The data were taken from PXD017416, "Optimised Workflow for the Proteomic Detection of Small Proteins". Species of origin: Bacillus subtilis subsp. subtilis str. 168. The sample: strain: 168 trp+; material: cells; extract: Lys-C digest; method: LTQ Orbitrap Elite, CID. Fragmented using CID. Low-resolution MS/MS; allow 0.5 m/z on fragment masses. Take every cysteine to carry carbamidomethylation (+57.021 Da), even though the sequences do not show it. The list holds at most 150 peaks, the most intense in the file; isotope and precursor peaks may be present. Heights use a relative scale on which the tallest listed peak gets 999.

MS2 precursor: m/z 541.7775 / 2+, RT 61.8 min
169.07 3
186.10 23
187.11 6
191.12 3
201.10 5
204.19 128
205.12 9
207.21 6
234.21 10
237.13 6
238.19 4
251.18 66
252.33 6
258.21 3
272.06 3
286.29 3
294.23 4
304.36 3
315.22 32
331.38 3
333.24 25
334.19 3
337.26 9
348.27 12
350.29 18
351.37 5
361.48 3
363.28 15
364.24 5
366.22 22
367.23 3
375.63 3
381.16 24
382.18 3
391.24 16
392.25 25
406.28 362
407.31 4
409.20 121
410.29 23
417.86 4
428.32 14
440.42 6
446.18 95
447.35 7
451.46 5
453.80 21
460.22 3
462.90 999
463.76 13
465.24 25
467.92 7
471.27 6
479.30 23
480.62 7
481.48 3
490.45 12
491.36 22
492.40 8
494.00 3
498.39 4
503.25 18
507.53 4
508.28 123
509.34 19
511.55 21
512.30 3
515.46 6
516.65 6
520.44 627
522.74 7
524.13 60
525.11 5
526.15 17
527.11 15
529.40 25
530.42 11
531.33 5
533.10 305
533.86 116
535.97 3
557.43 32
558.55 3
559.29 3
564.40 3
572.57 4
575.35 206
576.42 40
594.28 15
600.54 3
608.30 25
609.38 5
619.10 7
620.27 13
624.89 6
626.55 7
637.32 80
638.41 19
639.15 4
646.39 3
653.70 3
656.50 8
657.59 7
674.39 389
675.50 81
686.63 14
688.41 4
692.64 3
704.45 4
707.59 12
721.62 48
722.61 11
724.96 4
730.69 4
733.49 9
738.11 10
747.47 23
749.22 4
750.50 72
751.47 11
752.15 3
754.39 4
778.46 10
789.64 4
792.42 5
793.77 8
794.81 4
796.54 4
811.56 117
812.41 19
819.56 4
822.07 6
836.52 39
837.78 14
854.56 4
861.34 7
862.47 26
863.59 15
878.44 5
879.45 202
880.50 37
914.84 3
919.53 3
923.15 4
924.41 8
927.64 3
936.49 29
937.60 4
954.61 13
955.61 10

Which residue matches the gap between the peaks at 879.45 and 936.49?
The spacing comes out at 57.04. That corresponds to glycine (G), residue mass 57.02.

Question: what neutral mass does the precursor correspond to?
It comes to 1081.540 Da, via (m/z − 1.00728) × 2.

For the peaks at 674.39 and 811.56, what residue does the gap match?
Spacing 137.17 -> histidine (H), residue mass 137.06.

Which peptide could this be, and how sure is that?
1. (+43.01)-DLHVEIEGK | 85%

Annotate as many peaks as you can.
y2-H2O (186.10) | y2 (204.19) | y3-H2O (315.22) | y3 (333.24) | a3 (381.16) | y7++ (406.28) | b3 (409.20) | b3 13C (410.29) | y4 (446.18) | y4 13C (447.35) | y8-H2O++ (453.80) | y8++ (462.90) | b4 (508.28) | b4 13C (509.34) | precursor-H2O++ (533.10) | y5-H2O (557.43) | y5-H2O 13C (558.55) | y5 (575.35) | y5 13C (576.42) | b5 (637.32) | b5 13C (638.41) | y6 (674.39) | y6 13C (675.50) | b6 (750.50) | b6 13C (751.47) | y7 (811.56) | y7 13C (812.41) | b7-NH3 (862.47) | b7-NH3 13C (863.59) | b7 (879.45) | b7 13C (880.50) | b8 (936.49) | b8 13C (937.60)

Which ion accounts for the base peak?
Ion y8++ is the peak at m/z 462.90: the last 8 residues (LHVEIEGK), charge 2+.

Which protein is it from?
Vegetative protein 296 (sufC, P80866), residues 10 to 18.

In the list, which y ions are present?
y2, y3, y4, y5, y6, y7 and y8.

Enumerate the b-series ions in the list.
b3, b4, b5, b6, b7 and b8.